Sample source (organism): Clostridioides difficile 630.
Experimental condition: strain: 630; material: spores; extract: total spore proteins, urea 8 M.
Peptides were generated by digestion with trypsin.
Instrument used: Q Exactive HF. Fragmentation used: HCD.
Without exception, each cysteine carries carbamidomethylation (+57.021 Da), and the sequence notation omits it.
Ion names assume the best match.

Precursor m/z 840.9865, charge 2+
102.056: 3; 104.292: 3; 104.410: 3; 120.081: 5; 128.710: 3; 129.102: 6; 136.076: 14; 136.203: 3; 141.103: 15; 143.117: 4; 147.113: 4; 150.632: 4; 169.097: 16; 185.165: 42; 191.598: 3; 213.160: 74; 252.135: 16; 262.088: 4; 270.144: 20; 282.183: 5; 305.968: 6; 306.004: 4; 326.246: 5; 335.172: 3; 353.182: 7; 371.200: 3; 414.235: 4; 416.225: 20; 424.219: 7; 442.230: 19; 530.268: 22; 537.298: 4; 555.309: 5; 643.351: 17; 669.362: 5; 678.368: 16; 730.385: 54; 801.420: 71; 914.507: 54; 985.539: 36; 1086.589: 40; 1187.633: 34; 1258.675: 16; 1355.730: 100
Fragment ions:
416.225 y4
530.268 y5
643.351 y6
730.385 y7
801.420 y8
914.507 y9
985.539 y10
1086.589 y11
1187.633 y12
1258.675 y13
1355.730 y14
678.368 y14^2
213.160 b2
326.246 b3
669.362 y14-18^2
185.165 a2
141.103 internal PA-28
169.097 internal PA
252.135 internal PAT-18
270.144 internal PAT
282.183 internal LPA
442.230 internal PATTA
Best match: VLLPATTALASINPSGR (0.99)
Elemental formula: C74H129N21O23 | Calculated mass: 1679.9570 Da | Mass error: +0.8 ppm | Intensity explained: 87% | Backbone bonds with an ion: 12 of 16 | From protein: Biotin synthase (bioB1, Q185U5) | Organism: Clostridioides difficile | Neutral mass: 1679.958 Da | Order not shown by the fragments: V1-L2, P14-R17